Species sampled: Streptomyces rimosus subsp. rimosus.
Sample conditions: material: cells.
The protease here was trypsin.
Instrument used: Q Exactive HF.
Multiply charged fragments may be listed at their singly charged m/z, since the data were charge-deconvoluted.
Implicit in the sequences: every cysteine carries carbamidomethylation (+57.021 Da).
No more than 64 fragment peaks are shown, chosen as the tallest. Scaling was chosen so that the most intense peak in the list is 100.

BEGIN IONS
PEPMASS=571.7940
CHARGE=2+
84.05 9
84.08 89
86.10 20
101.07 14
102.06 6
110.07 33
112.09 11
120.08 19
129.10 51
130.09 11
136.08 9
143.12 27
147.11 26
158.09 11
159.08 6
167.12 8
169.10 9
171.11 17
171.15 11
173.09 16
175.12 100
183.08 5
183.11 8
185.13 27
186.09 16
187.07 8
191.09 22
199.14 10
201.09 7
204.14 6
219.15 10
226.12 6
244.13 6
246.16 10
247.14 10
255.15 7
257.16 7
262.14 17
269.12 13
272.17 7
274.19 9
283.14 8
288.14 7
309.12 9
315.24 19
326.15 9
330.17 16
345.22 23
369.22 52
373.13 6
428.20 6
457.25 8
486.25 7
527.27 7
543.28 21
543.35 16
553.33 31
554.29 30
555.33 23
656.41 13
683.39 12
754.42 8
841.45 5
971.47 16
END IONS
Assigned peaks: {"175.12": "y1", "369.22": "y3", "555.33": "y5", "683.39": "y6", "754.42": "y7", "841.45": "y8", "201.09": "b2", "158.09": "y1-NH3", "255.15": "y2-NH3", "183.08": "b2-H2O", "102.06": "a1", "173.09": "a2", "84.05": "Imm-E-H2O", "101.07": "Imm-Q", "112.09": "Imm-R-NH3"}
What it could be: {"EATSAQSVPPR": "99%"}
Bond coverage: 7 of 10 | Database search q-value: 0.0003 | Source protein: Dihydrolipoyl dehydrogenase (lpd2, A0ABY3Z5H4) | Position in protein: 173-183 | Observed mass: 1141.573 Da